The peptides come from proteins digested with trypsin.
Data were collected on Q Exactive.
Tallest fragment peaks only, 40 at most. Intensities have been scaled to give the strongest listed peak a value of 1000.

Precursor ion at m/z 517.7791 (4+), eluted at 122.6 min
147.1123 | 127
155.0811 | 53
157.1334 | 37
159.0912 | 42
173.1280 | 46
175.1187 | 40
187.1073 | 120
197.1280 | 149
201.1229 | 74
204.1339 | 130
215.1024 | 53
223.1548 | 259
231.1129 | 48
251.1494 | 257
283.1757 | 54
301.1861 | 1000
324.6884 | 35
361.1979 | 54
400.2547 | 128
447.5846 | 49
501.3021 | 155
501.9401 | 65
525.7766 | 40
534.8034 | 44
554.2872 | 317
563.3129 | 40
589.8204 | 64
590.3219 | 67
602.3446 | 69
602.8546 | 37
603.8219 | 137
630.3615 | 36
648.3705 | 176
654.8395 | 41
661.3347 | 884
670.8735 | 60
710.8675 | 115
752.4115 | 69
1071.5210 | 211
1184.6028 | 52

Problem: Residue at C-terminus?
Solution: K (lysine).

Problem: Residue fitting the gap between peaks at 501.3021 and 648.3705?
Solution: The match is phenylalanine (F): gap 147.0684, residue mass 147.0684.

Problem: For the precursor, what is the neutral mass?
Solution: 2067.087 Da. Working: subtract the proton mass 1.00728 from the m/z, then multiply by 4.

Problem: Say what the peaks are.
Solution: 147.1123 = y1 | 204.1339 = y2 | 301.1861 = y3 | 400.2547 = y4 | 501.3021 = y5 | 648.3705 = y6 | 324.6884 = y6++ | 251.1494 = b2 | 525.7766 = b8++ | 554.2872 = b9++ | 603.8219 = b10++ | 661.3347 = b11++ | 710.8675 = b12++ | 187.1073 = y2-NH3 | 283.1757 = y3-H2O | 630.3615 = y6-H2O | 361.1979 = b3-H2O | 223.1548 = a2 | 155.0811 = PG internal | 173.1280 = TV-CO internal | 197.1280 = VP internal | 201.1229 = TV internal | 215.1024 = VD internal | 159.0912 = Imm-W

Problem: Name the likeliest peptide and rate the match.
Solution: HIQTLRDWGVDVFTVPGK
Certainty: 99%

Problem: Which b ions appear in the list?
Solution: b2, b8, b9, b10, b11 and b12.

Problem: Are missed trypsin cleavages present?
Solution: Missed sites: 1, after R6.

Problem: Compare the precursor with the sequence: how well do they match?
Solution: By calculation the m/z is 517.7798, which means an error of -1.4 ppm.